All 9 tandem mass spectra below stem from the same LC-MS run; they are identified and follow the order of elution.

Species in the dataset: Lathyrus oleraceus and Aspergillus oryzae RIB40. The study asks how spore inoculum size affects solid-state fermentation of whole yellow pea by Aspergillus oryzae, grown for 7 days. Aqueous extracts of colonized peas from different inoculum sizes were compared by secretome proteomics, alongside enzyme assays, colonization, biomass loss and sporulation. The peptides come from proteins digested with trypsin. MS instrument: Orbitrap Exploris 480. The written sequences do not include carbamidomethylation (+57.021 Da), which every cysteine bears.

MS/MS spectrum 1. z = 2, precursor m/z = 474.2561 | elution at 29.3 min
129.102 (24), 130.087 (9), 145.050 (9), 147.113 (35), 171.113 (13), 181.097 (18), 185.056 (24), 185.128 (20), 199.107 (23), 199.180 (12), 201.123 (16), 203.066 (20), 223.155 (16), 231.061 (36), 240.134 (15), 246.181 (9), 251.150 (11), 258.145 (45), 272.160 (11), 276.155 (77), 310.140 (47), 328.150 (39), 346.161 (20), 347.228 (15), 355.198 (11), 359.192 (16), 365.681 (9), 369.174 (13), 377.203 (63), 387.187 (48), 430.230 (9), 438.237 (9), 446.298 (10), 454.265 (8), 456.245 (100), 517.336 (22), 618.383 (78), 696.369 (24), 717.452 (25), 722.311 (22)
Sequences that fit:
- DDVTAVTVK | firm
Explained intensity: 33%
Assigned peaks:
129.102 24 y1-H2O
130.087 9 y1-NH3
145.050 9 unassigned
147.113 35 y1
171.113 13 unassigned
181.097 18 unassigned
185.056 24 unassigned
185.128 20 unassigned
199.107 23 unassigned
199.180 12 unassigned
201.123 16 unassigned
203.066 20 a2
223.155 16 unassigned
231.061 36 b2
240.134 15 unassigned
246.181 9 y2
251.150 11 unassigned
258.145 45 unassigned
272.160 11 internal VTA
276.155 77 unassigned
310.140 47 unassigned
328.150 39 unassigned
346.161 20 unassigned
347.228 15 y3
355.198 11 unassigned
359.192 16 unassigned
365.681 9 unassigned
369.174 13 unassigned
377.203 63 unassigned
387.187 48 internal DVTA
430.230 9 unassigned
438.237 9 unassigned
446.298 10 y4
454.265 8 unassigned
456.245 100 unassigned
517.336 22 y5
618.383 78 y6
696.369 24 unassigned
717.452 25 y7
722.311 22 unassigned

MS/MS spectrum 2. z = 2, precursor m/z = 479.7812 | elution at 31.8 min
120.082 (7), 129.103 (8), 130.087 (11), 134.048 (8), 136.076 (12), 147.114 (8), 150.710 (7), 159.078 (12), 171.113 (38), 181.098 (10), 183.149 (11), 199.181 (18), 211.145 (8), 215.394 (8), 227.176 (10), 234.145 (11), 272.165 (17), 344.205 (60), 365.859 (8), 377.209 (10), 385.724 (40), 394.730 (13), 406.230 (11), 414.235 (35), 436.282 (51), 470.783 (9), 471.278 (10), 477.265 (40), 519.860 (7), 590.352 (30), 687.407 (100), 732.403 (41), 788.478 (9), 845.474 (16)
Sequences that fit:
- LGTPLAATSK | firm
Explained intensity: 67%
Assigned peaks:
120.082 7 unassigned
129.103 8 y1-H2O
130.087 11 y1-NH3
134.048 8 unassigned
136.076 12 unassigned
147.114 8 y1
150.710 7 unassigned
159.078 12 internal GT
171.113 38 b2
181.098 10 unassigned
183.149 11 internal PL-CO
199.181 18 unassigned
211.145 8 internal PL
215.394 8 unassigned
227.176 10 unassigned
234.145 11 y2
272.165 17 unassigned
344.205 60 y7^2
365.859 8 unassigned
377.209 10 unassigned
385.724 40 y8-H2O^2
394.730 13 y8^2
406.230 11 y4
414.235 35 y9-H2O^2
436.282 51 unassigned
470.783 9 parent-H2O^2
471.278 10 unassigned
477.265 40 y5
519.860 7 unassigned
590.352 30 y6
687.407 100 y7
732.403 41 unassigned
788.478 9 unassigned
845.474 16 y9

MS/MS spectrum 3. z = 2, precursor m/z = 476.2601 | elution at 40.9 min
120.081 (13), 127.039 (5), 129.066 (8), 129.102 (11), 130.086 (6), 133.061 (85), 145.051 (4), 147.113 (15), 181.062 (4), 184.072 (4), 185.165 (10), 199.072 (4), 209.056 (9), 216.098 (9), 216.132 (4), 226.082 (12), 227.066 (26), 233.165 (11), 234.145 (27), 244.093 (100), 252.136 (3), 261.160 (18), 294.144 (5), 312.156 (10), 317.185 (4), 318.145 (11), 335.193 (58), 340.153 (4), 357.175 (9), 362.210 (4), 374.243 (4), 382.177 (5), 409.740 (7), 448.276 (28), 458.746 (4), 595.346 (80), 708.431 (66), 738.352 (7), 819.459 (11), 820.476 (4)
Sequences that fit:
- DQIFITSK | firm
Explained intensity: 74%
Assigned peaks:
120.081 13 imm. F
127.039 5 unassigned
129.066 8 unassigned
129.102 11 y1-H2O
130.086 6 y1-NH3
133.061 85 unassigned
145.051 4 unassigned
147.113 15 y1
181.062 4 unassigned
184.072 4 unassigned
185.165 10 unassigned
199.072 4 unassigned
209.056 9 unassigned
216.098 9 a2
216.132 4 y2-H2O
226.082 12 b2-H2O
227.066 26 b2-NH3
233.165 11 internal IF-CO
234.145 27 y2
244.093 100 b2
252.136 3 unassigned
261.160 18 internal IF
294.144 5 unassigned
312.156 10 unassigned
317.185 4 y3-H2O
318.145 11 unassigned
335.193 58 y3
340.153 4 b3-NH3
357.175 9 b3
362.210 4 internal FIT
374.243 4 internal IFI
382.177 5 unassigned
409.740 7 y7-H2O^2
448.276 28 y4
458.746 4 unassigned
595.346 80 y5
708.431 66 y6
738.352 7 unassigned
819.459 11 y7-NH3
820.476 4 unassigned

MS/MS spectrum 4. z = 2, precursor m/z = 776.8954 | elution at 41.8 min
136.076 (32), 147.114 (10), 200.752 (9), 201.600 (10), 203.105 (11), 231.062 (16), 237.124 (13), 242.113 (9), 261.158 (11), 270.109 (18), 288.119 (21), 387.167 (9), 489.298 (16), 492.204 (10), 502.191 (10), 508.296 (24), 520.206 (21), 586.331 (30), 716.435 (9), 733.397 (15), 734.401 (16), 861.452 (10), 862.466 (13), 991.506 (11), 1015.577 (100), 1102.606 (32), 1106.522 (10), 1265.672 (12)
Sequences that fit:
- EGTYSPTTNIQITK | good
Explained intensity: 58%
Assigned peaks:
136.076 32 imm. Y
147.114 10 y1
200.752 9 unassigned
201.600 10 unassigned
203.105 11 unassigned
231.062 16 unassigned
237.124 13 unassigned
242.113 9 unassigned
261.158 11 unassigned
270.109 18 b3-H2O
288.119 21 b3
387.167 9 unassigned
489.298 16 y4
492.204 10 unassigned
502.191 10 unassigned
508.296 24 y9^2
520.206 21 b5-H2O
586.331 30 unassigned
716.435 9 y6
733.397 15 unassigned
734.401 16 unassigned
861.452 10 unassigned
862.466 13 unassigned
991.506 11 unassigned
1015.577 100 y9
1102.606 32 y10
1106.522 10 unassigned
1265.672 12 y11

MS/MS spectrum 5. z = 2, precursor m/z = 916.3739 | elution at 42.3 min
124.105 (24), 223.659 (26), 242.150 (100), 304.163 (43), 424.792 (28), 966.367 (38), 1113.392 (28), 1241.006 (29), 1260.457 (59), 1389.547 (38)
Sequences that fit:
- LQMAQFM[Oxidation]NCGTDDER | good
Explained intensity: 65%
Assigned peaks:
124.105 24 unassigned
223.659 26 unassigned
242.150 100 b2
304.163 43 y2
424.792 28 unassigned
966.367 38 y8
1113.392 28 y9
1241.006 29 unassigned
1260.457 59 y10
1389.547 38 unassigned

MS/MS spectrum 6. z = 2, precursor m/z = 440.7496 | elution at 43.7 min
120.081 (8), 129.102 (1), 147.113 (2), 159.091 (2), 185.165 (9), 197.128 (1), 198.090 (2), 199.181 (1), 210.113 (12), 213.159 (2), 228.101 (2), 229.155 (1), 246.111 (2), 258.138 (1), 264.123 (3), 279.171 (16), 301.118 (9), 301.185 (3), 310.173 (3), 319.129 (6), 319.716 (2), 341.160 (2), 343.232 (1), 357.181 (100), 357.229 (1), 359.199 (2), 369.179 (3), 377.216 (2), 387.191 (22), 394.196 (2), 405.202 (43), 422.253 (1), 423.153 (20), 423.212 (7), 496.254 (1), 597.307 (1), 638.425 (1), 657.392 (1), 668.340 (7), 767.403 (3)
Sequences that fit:
- IVATWYK | good
Explained intensity: 10%
Assigned peaks:
120.081 8 unassigned
129.102 1 y1-H2O
147.113 2 y1
159.091 2 imm. W
185.165 9 a2
197.128 1 unassigned
198.090 2 unassigned
199.181 1 unassigned
210.113 12 unassigned
213.159 2 b2
228.101 2 unassigned
229.155 1 unassigned
246.111 2 unassigned
258.138 1 unassigned
264.123 3 unassigned
279.171 16 unassigned
301.118 9 unassigned
301.185 3 unassigned
310.173 3 y2
319.129 6 unassigned
319.716 2 unassigned
341.160 2 unassigned
343.232 1 unassigned
357.181 100 unassigned
357.229 1 unassigned
359.199 2 unassigned
369.179 3 unassigned
377.216 2 unassigned
387.191 22 unassigned
394.196 2 unassigned
405.202 43 unassigned
422.253 1 unassigned
423.153 20 unassigned
423.212 7 unassigned
496.254 1 y3
597.307 1 y4
638.425 1 unassigned
657.392 1 unassigned
668.340 7 y5
767.403 3 y6

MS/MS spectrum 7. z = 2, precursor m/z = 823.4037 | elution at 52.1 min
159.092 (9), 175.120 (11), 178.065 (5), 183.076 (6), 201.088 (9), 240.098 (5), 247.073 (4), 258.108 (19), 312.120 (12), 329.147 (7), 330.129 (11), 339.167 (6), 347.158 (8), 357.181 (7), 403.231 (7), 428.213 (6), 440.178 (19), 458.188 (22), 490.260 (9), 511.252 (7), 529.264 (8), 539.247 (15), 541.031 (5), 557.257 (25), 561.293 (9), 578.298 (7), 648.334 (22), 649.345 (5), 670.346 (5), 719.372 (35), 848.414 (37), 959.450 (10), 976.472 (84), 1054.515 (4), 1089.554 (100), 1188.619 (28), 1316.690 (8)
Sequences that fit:
- EAEQVIQEASASIDR | firm
Explained intensity: 91%
Assigned peaks:
159.092 9 unassigned
175.120 11 y1
178.065 5 unassigned
183.076 6 b2-H2O
201.088 9 b2
240.098 5 internal EQ-H2O
247.073 4 unassigned
258.108 19 internal EQ
312.120 12 b3-H2O
329.147 7 internal AEQ
330.129 11 b3
339.167 6 internal EQV-H2O
347.158 8 unassigned
357.181 7 internal EQV
403.231 7 y3
428.213 6 internal AEQV
440.178 19 b4-H2O
458.188 22 b4
490.260 9 y4
511.252 7 unassigned
529.264 8 a5
539.247 15 b5-H2O
541.031 5 unassigned
557.257 25 b5
561.293 9 y5
578.298 7 unassigned
648.334 22 y6
649.345 5 unassigned
670.346 5 b6
719.372 35 y7
848.414 37 y8
959.450 10 y9-NH3
976.472 84 y9
1054.515 4 unassigned
1089.554 100 y10
1188.619 28 y11
1316.690 8 y12

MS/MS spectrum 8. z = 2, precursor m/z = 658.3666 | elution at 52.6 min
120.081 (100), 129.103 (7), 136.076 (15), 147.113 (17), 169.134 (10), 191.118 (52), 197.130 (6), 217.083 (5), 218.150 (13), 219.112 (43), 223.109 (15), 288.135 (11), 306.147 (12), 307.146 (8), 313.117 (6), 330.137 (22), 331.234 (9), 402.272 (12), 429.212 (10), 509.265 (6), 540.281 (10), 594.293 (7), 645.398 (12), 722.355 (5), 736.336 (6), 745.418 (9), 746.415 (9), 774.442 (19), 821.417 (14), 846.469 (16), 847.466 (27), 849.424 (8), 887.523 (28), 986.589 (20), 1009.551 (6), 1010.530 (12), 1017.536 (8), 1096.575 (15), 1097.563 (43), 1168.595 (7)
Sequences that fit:
- NSQVLESGLGALK | firm
Explained intensity: 23%
Assigned peaks:
120.081 100 unassigned
129.103 7 y1-H2O
136.076 15 unassigned
147.113 17 y1
169.134 10 unassigned
191.118 52 unassigned
197.130 6 unassigned
217.083 5 unassigned
218.150 13 unassigned
219.112 43 unassigned
223.109 15 unassigned
288.135 11 unassigned
306.147 12 unassigned
307.146 8 unassigned
313.117 6 b3-NH3
330.137 22 b3
331.234 9 y3
402.272 12 unassigned
429.212 10 b4
509.265 6 unassigned
540.281 10 unassigned
594.293 7 unassigned
645.398 12 y7
722.355 5 unassigned
736.336 6 unassigned
745.418 9 unassigned
746.415 9 unassigned
774.442 19 y8
821.417 14 unassigned
846.469 16 unassigned
847.466 27 unassigned
849.424 8 unassigned
887.523 28 y9
986.589 20 y10
1009.551 6 unassigned
1010.530 12 unassigned
1017.536 8 unassigned
1096.575 15 unassigned
1097.563 43 unassigned
1168.595 7 unassigned

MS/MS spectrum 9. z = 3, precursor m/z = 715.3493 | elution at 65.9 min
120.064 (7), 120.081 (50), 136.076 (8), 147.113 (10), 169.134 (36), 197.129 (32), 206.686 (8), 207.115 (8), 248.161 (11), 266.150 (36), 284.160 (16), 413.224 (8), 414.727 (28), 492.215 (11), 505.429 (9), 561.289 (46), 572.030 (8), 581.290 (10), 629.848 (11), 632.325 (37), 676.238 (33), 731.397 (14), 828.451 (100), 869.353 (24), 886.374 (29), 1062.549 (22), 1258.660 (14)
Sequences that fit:
- DNTCNAPIPVSFPVAPTDTK | good
Explained intensity: 88%
Assigned peaks:
120.064 7 unassigned
120.081 50 imm. F
136.076 8 unassigned
147.113 10 y1
169.134 36 internal PV-CO
197.129 32 internal PV
206.686 8 unassigned
207.115 8 unassigned
248.161 11 y2
266.150 36 internal PVS-H2O
284.160 16 internal PVS
413.224 8 unassigned
414.727 28 y8^2
492.215 11 unassigned
505.429 9 unassigned
561.289 46 y5
572.030 8 unassigned
581.290 10 internal PVAPTD
629.848 11 unassigned
632.325 37 y6
676.238 33 b6
731.397 14 y7
828.451 100 y8
869.353 24 b8-NH3
886.374 29 b8
1062.549 22 y10
1258.660 14 y12